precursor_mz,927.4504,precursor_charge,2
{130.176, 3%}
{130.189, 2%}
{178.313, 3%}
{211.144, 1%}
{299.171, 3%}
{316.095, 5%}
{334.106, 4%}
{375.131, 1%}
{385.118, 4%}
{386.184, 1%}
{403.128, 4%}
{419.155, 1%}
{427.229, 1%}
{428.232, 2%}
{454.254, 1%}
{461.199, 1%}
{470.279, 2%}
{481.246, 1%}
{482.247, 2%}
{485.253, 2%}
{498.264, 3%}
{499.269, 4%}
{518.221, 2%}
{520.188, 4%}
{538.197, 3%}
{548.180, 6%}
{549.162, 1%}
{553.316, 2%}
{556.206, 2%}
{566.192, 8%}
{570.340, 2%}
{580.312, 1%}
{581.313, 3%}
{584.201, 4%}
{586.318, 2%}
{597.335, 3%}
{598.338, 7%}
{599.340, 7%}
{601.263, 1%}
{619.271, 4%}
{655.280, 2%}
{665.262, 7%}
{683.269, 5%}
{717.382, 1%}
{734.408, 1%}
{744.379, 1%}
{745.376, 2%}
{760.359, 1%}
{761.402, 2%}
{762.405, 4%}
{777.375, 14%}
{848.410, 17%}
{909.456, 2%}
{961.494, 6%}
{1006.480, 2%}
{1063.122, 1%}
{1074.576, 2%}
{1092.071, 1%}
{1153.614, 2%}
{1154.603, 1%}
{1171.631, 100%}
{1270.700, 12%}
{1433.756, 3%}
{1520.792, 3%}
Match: EGM[+15.9949]SYVPLIAPSTSTER
Match confidence: secure, 99%
Precursor mass error: -0.8 ppm
Share of listed intensity explained: 68%
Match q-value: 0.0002
Stretches of unproven order: E1-M3, P11-R17
Peak identities: int(PL) 211.144, b3-H2O 316.095, b3 334.106, b4-H2O 403.128, y9^2 481.246, a5 556.206, b5-H2O 566.192, b5 584.201, y11^2 586.318, b6-CH4SO 619.271, b6-H2O 665.262, b6 683.269, y13^2 717.382, y7 777.375, y8 848.410, y9 961.494, b9 1006.480, y10 1074.576, y11-H2O 1153.614, y11-NH3 1154.603, y11 1171.631, y12 1270.700, y13 1433.756, y14 1520.792

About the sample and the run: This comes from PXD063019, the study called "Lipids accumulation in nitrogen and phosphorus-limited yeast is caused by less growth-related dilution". Species in the dataset: Yarrowia lipolytica and Rhodotorula toruloides. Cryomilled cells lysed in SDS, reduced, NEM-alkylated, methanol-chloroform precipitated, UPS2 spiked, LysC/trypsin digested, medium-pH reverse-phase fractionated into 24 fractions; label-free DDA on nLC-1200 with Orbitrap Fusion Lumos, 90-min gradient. Experimental condition: strain: IFO0880; material: cells; method: label-free data-dependent acquisition, Orbitrap Fusion Lumos. Digestion was done with trypsin. These are HCD spectra.